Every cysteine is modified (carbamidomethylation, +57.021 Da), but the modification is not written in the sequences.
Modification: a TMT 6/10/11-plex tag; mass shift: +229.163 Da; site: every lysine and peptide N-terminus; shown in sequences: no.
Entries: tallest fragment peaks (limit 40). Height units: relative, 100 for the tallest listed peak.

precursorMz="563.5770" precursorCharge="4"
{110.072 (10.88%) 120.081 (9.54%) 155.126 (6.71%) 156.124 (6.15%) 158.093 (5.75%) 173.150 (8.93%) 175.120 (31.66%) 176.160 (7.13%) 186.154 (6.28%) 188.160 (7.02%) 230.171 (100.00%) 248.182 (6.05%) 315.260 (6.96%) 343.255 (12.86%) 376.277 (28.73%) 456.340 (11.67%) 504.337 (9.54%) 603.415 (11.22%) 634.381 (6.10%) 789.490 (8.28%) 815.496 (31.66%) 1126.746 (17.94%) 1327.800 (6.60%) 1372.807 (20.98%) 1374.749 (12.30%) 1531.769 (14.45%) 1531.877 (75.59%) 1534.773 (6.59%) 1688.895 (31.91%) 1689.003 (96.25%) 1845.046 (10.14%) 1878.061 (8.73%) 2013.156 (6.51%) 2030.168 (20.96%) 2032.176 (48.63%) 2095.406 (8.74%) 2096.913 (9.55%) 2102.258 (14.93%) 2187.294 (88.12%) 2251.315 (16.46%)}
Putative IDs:
1. LLLGNKCDM[+15.9949]EAKR - 90%
Modifications: oxidation on M9; Elemental formula: C88[13C]12H174N23[15N]3O27S2; Error: -0.3 ppm; Bonds covered: 5 of 12; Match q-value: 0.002; Observed mass: 2250.279 Da; Residues whose order the peaks leave open: L3-D8, M9-E10, A11-K12
Fragment ions: y(1)-NH3 158.093; y(1) 175.120; tag ion 230.171; a(1) 315.260; b(1) 343.255; b(2) 456.340; y(3) 603.415; y(5)-CH4SO 815.496; b(8) 1372.807; y(12)-CH4SO 1845.046

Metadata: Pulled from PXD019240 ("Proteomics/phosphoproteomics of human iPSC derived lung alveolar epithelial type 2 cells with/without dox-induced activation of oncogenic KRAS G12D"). The sample was taken from Homo sapiens. Conditions of this sample: strain: iPSC line with NKX2-1 GFP and SFTPC tdTomato reporters; material: iPSC-derived alveolar epithelial type 2 cells; genotype: doxycycline-inducible KRAS G12D in AAVS1; extract: whole proteome; tmt mix: doxycycline vs vehicle. The protease here was trypsin. The measurements were made on Q Exactive HF-X. Processing: isotope clusters collapsed and converted to charge 1; other peaks left as measured.